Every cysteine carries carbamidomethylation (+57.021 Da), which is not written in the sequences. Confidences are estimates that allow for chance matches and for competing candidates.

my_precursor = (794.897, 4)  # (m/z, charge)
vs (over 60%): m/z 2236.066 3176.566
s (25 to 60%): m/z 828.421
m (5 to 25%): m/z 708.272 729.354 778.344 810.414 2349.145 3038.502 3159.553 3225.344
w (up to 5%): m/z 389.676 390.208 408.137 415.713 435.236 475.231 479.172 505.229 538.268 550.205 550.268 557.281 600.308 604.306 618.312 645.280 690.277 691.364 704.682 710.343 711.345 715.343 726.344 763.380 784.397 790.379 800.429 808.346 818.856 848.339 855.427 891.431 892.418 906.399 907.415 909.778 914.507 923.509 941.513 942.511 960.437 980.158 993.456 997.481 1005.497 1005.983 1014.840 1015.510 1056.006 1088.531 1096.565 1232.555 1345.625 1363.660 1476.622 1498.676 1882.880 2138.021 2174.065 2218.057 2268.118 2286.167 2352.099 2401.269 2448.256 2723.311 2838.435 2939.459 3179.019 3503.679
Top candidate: HTTIFEVLPEKADRDQYELLCLDNTR - very likely
Elemental formula: C138H218N38O46S | Theoretical neutral mass: 3175.5608 Da | Organism: Mus musculus
Peaks accounted for: 389.676 is y6^2 | 390.208 is y3 | 435.236 is b4-H2O | 505.229 is y4 | 600.308 is b5 | 618.312 is y5 | 711.345 is b6-H2O | 729.354 is b6 | 778.344 is y6 | 800.429 is a7 | 810.414 is b7-H2O | 828.421 is b7 | 891.431 is y7 | 923.509 is b8-H2O | 941.513 is b8 | 980.158 is y24^3 | 1005.497 is y16^2 | 2218.057 is y18-H2O | 2236.066 is y18 | 2268.118 is b19-H2O | 2286.167 is b19 | 2349.145 is y19 | 2448.256 is y20 | 3176.566 is prec

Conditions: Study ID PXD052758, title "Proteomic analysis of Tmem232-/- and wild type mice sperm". This one is from Mus musculus. Experimental condition: material: sperm from caudal epididymis; time: 8 weeks old; multiplexed genotypes: Tmem232 knockout and wild type. The enzyme used for digestion was trypsin. The instrument was timsTOF Pro. The software merged each recognised isotope cluster into one peak at charge 1.